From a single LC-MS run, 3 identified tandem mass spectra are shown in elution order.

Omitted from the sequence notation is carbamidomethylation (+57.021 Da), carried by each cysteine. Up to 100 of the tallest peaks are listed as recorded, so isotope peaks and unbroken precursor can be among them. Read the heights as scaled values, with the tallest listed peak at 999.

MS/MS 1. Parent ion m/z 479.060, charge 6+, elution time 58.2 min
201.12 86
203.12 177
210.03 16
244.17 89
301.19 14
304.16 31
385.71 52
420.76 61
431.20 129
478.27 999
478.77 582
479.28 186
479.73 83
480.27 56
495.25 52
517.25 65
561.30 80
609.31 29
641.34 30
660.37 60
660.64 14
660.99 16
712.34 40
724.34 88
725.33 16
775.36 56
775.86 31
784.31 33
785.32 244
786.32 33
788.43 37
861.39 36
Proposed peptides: {"SLMVSADNAHGVHPNYADKHDGNHGPK at M+1": "90%"}
Modifications: none; Theoretical neutral mass: 2867.3158 Da; Bonds covered: 9 of 26; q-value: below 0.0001; Protein match: Probable M18 family aminopeptidase 2 (apeB, Q88M44); Neutral mass: 2868.316 Da (M+1 peak)
Fragment ions: 244.17 y(2), 301.19 y(3), 609.31 y(6), 724.34 y(7), 861.39 y(8), 431.20 y(8)^2, 495.25 y(9)^2, 775.36 y(14)^2, 517.25 y(14)^3, 660.64 y(18)^3, 201.12 b(2), 775.86 y(14)^2 iso1

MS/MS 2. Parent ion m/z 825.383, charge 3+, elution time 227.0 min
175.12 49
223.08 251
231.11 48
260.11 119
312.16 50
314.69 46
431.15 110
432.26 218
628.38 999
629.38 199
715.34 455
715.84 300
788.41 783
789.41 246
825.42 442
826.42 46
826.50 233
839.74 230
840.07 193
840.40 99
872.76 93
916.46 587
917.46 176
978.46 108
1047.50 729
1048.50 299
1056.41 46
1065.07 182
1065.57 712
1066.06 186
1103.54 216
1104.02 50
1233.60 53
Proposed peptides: {"EFDGLSYEDIASVMQCPVGTVR at M+1": "90%"}
Modifications: only the fixed ones; Theoretical neutral mass: 2472.1301 Da; Bonds covered: 8 of 21; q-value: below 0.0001; Protein match: RNA polymerase sigma factor (rpoE, Q88MZ1); Neutral mass: 2473.127 Da (M+1 peak)
Fragment ions: 175.12 y(1), 432.26 y(4), 628.38 y(6), 314.69 y(6)^2, 788.41 y(7), 916.46 y(8), 1047.50 y(9), 1233.60 y(11), 1056.41 b(9), 431.15 b(4)-H2O, 231.11 int. VM, 260.11 int. MQ, 629.38 y(6) iso1, 789.41 y(7) iso1, 917.46 y(8) iso1, 1048.50 y(9) iso1

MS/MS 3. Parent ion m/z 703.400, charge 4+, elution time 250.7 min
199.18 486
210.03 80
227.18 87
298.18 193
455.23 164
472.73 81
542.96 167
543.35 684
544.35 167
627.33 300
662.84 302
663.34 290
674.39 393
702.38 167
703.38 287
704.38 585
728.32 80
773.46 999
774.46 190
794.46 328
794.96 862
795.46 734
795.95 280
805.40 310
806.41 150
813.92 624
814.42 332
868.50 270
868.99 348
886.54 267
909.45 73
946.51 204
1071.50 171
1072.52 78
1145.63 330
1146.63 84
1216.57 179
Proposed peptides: {"LIEKMPNLGAGEALLIGDSLVMPSLVK at M+2": "90%"}
Modifications: none; Theoretical neutral mass: 2807.5541 Da; Bonds covered: 8 of 26; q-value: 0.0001; Protein match: Helicase HerA central domain-containing protein (PP_4448, Q88EL4); Neutral mass: 2809.571 Da (M+2 peak)
Fragment ions: 543.35 y(5), 674.39 y(6), 773.46 y(7), 886.54 y(8), 1145.63 y(11), 227.18 b(2), 627.33 b(12)^2, 662.84 b(13)^2, 199.18 a(2), 298.18 int. PSL, 544.35 y(5) iso1, 663.34 b(13)^2 iso1, 774.46 y(7) iso1, 1146.63 y(11) iso1

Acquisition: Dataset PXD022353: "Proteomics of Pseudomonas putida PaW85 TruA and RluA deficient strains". Sample source (organism): Pseudomonas putida KT2440. The proteins were cleaved with trypsin. The instrument in this experiment was LTQ Orbitrap XL.